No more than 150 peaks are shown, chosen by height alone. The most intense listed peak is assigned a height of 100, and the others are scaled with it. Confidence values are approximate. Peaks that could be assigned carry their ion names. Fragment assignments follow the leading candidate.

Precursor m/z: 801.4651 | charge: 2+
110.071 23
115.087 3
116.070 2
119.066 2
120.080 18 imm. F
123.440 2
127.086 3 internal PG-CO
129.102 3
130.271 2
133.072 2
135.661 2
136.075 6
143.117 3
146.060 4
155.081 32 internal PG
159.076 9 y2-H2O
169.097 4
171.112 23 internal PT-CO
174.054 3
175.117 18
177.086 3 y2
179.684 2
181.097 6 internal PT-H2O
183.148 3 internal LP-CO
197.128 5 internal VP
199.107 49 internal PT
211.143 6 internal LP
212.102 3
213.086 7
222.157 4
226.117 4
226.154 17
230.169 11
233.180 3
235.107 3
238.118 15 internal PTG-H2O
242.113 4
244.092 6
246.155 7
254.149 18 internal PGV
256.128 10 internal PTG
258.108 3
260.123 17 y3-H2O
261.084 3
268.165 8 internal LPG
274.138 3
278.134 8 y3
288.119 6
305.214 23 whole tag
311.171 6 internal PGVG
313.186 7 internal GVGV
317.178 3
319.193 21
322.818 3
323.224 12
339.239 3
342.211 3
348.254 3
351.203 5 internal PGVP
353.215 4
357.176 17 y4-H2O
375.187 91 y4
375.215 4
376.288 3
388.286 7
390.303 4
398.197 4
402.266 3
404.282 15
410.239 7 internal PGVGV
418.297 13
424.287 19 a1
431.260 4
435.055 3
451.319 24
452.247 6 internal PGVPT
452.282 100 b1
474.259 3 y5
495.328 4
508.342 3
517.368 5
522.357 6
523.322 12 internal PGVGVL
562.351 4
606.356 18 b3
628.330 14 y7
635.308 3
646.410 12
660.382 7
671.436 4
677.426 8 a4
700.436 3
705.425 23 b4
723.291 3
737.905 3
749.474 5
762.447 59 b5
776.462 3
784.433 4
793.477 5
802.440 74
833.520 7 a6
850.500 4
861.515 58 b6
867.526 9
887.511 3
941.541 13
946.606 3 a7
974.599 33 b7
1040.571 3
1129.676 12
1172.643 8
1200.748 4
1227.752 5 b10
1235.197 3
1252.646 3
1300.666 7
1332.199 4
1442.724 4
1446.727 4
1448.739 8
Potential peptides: {"[+304.2071]-FPGVGVLPGVPTGT": "confident"}
Calculated mass: 1600.9149 Da
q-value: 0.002
Measured neutral mass: 1600.916 Da
Peptide ends: one end was not made by the enzyme
Order not fixed by the main ion series: P2-G3, P8-G9, G13-T14

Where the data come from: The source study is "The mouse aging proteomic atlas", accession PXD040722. This sample is of Mus musculus origin. Recorded for this sample: strain: C57BL/6J; genotype: wild type; mixed in run: ages 6, 15, 24 and 30 months. The protease used was trypsin. Acquired on Orbitrap Fusion Lumos.